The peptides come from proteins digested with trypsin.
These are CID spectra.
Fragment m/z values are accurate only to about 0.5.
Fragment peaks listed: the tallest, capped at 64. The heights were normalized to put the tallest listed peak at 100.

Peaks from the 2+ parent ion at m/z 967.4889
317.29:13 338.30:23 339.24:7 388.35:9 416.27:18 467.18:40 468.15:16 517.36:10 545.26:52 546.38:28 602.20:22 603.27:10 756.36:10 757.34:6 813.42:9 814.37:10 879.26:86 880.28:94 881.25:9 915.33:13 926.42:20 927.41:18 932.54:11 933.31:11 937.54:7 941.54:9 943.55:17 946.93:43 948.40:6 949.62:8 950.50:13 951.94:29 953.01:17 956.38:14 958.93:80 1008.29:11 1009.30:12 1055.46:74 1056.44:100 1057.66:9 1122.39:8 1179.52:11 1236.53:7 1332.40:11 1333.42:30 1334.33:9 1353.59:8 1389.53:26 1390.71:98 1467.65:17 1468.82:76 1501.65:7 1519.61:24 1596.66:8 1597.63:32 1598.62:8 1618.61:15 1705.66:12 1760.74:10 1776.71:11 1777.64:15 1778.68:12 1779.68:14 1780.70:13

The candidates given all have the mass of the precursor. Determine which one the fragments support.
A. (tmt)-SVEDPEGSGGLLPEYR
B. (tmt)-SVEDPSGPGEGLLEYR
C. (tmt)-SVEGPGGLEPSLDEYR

(tmt)-SVEGPGGLEPSLDEYR (C). The matched b and y ions number 10 for A, 12 for B and 16 for C.

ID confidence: 0.99
Ion assignments: 317.29 [b1] | 416.27 [b2] | 467.18 [y3] | 468.15 [y3 13C] | 517.36 [a3] | 545.26 [b3] | 602.20 [b4] | 603.27 [b4 13C] | 756.36 [b6] | 757.34 [b6 13C] | 813.42 [b7] | 879.26 [y7] | 926.42 [b8] | 1008.29 [y8] | 1055.46 [b9] | 1389.53 [y13] | 1467.65 [b13] | 1501.65 [y14-NH3] | 1596.66 [b14]